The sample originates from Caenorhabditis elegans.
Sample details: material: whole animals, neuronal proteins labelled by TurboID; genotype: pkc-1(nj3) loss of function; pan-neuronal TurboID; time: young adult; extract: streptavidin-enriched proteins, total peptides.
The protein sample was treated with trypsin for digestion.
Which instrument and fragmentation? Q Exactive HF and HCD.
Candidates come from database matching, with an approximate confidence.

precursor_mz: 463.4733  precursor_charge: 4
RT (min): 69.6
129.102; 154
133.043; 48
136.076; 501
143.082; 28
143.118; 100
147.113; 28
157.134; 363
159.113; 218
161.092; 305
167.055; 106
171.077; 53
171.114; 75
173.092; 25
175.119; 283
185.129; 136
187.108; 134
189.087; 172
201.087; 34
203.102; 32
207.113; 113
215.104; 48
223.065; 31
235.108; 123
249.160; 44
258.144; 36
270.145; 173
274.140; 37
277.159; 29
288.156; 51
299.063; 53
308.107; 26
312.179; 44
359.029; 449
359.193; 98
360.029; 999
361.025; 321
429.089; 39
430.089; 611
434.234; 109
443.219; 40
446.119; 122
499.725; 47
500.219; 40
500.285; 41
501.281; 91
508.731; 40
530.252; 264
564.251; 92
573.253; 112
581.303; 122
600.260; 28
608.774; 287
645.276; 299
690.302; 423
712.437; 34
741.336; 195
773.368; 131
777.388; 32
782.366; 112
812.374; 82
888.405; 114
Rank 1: TSVAIYAEQDKN(+0.98)SMHR (very strong)
Mods: deamidation on N12
Molecular formula: C77H123N23O28S
Precursor error: +0.7 ppm
Bonds covered: 14 of 15
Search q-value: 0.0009
Taxon: Caenorhabditis elegans
Peaks accounted for: imm Y 136.076, y11++ 690.302, int AI-CO 157.134, a2 161.092, y5 645.276, y10++ 608.774, y1 175.119, y4 530.252, int SV-CO 159.113, b3-H2O 270.145, b2 189.087, int AI 185.129, int SV 187.108, y6 773.368, int YA 235.108, y7 888.405, int YA-CO 207.113, y9++ 573.253, y13++ 782.366, int VA-CO 143.118, b4 359.193, y9-H2O++ 564.251, int VA 171.114, b2-H2O 171.077, b3 288.156, y8-H2O++ 499.725, y2 312.179, y8++ 508.731, y8-NH3++ 500.219, y3 443.219, int SVA 258.144, int AE 201.087, y10-NH3++ 600.260, int AE-CO 173.092